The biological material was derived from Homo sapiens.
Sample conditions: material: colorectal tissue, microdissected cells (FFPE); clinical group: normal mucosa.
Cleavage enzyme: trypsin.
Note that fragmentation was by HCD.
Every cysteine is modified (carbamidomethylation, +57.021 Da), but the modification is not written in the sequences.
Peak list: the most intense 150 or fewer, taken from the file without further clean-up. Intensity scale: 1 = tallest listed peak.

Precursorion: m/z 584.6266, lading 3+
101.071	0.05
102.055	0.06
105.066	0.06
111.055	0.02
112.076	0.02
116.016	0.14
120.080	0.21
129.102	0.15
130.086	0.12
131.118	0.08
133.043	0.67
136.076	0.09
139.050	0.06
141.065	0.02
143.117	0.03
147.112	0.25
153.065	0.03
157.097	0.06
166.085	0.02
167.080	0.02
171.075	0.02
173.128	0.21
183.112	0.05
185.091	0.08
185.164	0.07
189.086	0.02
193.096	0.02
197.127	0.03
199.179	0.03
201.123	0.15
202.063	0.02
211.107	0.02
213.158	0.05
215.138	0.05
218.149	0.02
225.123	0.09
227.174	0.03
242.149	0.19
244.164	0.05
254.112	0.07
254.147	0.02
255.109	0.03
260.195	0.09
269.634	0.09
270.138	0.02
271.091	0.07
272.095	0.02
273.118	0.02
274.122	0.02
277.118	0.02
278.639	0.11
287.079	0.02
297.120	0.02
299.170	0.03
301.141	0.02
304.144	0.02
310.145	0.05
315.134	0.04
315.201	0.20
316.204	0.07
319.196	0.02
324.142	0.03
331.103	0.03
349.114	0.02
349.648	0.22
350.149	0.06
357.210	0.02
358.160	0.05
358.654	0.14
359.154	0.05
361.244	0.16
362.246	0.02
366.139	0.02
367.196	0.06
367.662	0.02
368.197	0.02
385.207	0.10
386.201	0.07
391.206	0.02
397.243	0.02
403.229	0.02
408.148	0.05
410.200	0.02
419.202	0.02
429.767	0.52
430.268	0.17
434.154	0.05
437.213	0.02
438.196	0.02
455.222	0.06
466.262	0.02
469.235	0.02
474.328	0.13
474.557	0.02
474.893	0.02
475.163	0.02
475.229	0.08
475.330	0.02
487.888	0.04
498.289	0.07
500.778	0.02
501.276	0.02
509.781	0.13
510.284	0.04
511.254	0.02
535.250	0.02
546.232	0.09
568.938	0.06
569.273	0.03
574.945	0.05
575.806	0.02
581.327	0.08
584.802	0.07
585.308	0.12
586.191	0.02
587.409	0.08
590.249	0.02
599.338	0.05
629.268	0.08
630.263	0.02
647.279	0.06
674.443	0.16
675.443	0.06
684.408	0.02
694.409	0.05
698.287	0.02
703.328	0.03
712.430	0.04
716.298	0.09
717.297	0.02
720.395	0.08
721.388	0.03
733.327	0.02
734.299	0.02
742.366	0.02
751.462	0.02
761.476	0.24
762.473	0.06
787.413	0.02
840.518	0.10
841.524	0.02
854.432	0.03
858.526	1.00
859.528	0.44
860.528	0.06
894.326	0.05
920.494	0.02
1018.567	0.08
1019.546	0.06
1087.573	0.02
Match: LQGSCTSCPSSIITLK
Chance of being right: 99%
Calculated monoisotopic mass: 1750.8594 Da
Precursor error: -0.8 ppm
Backbone bonds with an ion: 14 of 15
Protein match: NFU1 iron-sulfur cluster scaffold homolog, mitochondrial (NFU1, Q9UMS0)
Location: 206-221
Organism: Homo sapiens
Precursor neutral mass: 1750.858 Da
Residues the ladder does not order: L1-Q2
Assigned peaks: 147.112 (y1), 260.195 (y2), 361.244 (y3), 474.328 (y4), 587.409 (y5), 674.443 (y6), 761.476 (y7), 858.526 (y8), 429.767 (y8++), 509.781 (y9++), 242.149 (b2), 299.170 (b3), 386.201 (b4), 546.232 (b5), 647.279 (b6), 129.102 (y1-H2O), 130.086 (y1-NH3), 840.518 (y8-H2O), 500.778 (y9-H2O++), 1087.573 (y10-H2O), 225.123 (b2-NH3), 629.268 (b6-H2O), 716.298 (b7-H2O), 157.097 (int. PS-CO), 167.080 (int. PS-H2O), 171.075 (int. TS-H2O), 173.128 (int. SI-CO), 183.112 (int. SI-H2O), 185.091 (int. PS), 189.086 (int. TS), 197.127 (int. IT-H2O), 199.179 (int. II-CO), 201.123 (int. SI), 215.138 (int. IT), 227.174 (int. II), 255.109 (int. QGS-H2O), 273.118 (int. QGS), 349.114 (int. SCT), 385.207 (int. PSSI), 498.289 (int. PSSII), 599.338 (int. PSSIIT), 101.071 (immonium Q), 133.043 (immonium C(cam)), 362.246 (y3 M+1), 430.268 (y8++ M+1), 501.276 (y9-H2O++ M+1), 510.284 (y9++ M+1), 675.443 (y6 M+1), 717.297 (b7-H2O M+1), 762.473 (y7 M+1), 841.524 (y8-H2O M+1), 859.528 (y8 M+1), 860.528 (y8 M+2)